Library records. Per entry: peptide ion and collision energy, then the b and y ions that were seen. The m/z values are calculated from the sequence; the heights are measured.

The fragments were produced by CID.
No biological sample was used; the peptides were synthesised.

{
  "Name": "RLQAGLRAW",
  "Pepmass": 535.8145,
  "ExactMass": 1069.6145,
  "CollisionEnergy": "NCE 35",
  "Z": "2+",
  "peak_list": [[205.097, 1460, "y1"], [235.148, 52, "b4++"], [263.658, 38, "b5++"], [270.192, 209, "b2"], [273.163, 19, "y4++"], [276.134, 1024, "y2"], [320.200, 86, "b6++"], [337.193, 35, "y6++"], [398.251, 10000, "b3"], [432.235, 309, "y3"], [433.770, 4666, "b8++"], [457.764, 62, "y8++"], [469.288, 622, "b4"], [526.310, 4722, "b5"], [545.319, 260, "y4"], [602.341, 827, "y5"], [639.394, 2083, "b6"], [673.378, 1157, "y6"], [795.495, 67, "b7"], [801.437, 1307, "y7"], [866.532, 302, "b8"], [914.521, 1670, "y8"]]
}

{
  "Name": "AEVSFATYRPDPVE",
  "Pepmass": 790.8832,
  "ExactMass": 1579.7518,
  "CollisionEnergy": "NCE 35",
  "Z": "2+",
  "peak_list": [[247.129, 77, "y2"], [300.155, 420, "b3"], [344.182, 2181, "y3"], [387.187, 409, "b4"], [438.217, 14, "y7++"], [459.209, 146, "y4"], [513.256, 30, "b9++"], [524.259, 42, "y9++"], [534.256, 604, "b5"], [556.261, 7070, "y5"], [597.793, 144, "y10++"], [605.293, 1058, "b6"], [619.296, 54, "b11++"], [641.309, 359, "y11++"], [667.822, 905, "b12++"], [690.843, 1366, "y12++"], [706.341, 959, "b7"], [712.362, 5083, "y6"], [717.357, 4824, "b13++"], [755.365, 178, "y13++"], [869.404, 1414, "b8"], [875.426, 3347, "y7"], [976.473, 5430, "y8"], [1025.505, 10000, "b9"], [1047.510, 4375, "y9"], [1122.558, 200, "b10"], [1194.579, 1143, "y10"], [1237.585, 2188, "b11"], [1281.611, 1450, "y11"], [1334.638, 110, "b12"], [1380.679, 232, "y12"], [1433.706, 204, "b13"]]
}

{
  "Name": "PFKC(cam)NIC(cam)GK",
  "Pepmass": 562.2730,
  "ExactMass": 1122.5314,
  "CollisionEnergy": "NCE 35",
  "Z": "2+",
  "peak_list": [[204.134, 802, "y2"], [239.128, 21, "y4++"], [245.128, 2373, "b2"], [267.131, 20, "b4++"], [296.150, 23, "y5++"], [364.165, 3357, "y3"], [373.223, 1260, "b3"], [376.165, 55, "y6++"], [440.212, 5688, "y7++"], [460.710, 140, "b7++"], [477.249, 795, "y4"], [489.220, 398, "b8++"], [513.747, 5898, "y8++"], [533.254, 1008, "b4"], [591.292, 1785, "y5"], [647.297, 461, "b5"], [751.323, 10000, "y6"], [760.381, 2020, "b6"], [879.418, 8071, "y7"], [920.412, 1520, "b7"], [977.433, 637, "b8"], [1026.486, 1335, "y8"]]
}

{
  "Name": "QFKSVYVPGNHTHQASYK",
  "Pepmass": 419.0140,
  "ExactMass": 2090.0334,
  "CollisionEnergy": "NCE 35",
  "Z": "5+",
  "peak_list": [[147.113, 243, "y1"], [199.108, 64, "y3++"], [202.618, 93, "b3++"], [245.126, 81, "y6+++"], [246.134, 50, "b4++"], [276.134, 141, "b2"], [295.668, 547, "b5++"], [298.656, 1667, "y5++"], [324.495, 1075, "y8+++"], [362.509, 257, "y9+++"], [367.185, 872, "y6++"], [377.200, 878, "b6++"], [381.516, 285, "y10+++"], [397.208, 1371, "y3"], [413.867, 296, "y11+++"], [417.709, 17, "y7++"], [426.734, 263, "b7++"], [446.890, 5513, "y12+++"], [453.567, 48, "b12+++"], [468.245, 1263, "y4"], [475.261, 258, "b8++"], [486.238, 583, "y8++"], [499.253, 704, "b13+++"], [501.244, 2930, "y13+++"], [503.771, 317, "b9++"], [534.267, 340, "y14+++"], [543.260, 833, "y9++"], [563.278, 823, "y15+++"], [565.618, 45, "b15+++"], [571.771, 2424, "y10++"], [590.330, 412, "b5"], [596.304, 1045, "y5"], [605.976, 74, "y16+++"], [620.297, 10000, "y11++"], [629.322, 72, "b11++"], [648.983, 134, "b17+++"], [654.999, 43, "y17+++"], [669.831, 487, "y12++"], [679.846, 17, "b12++"], [733.363, 213, "y6"], [748.376, 12, "b13++"], [751.363, 175, "y13++"], [753.393, 280, "b6"], [834.410, 351, "y7"], [844.413, 9, "y15++"], [852.461, 91, "b7"], [891.440, 4, "b16++"], [971.469, 9, "y8"], [1006.536, 6, "b9"]]
}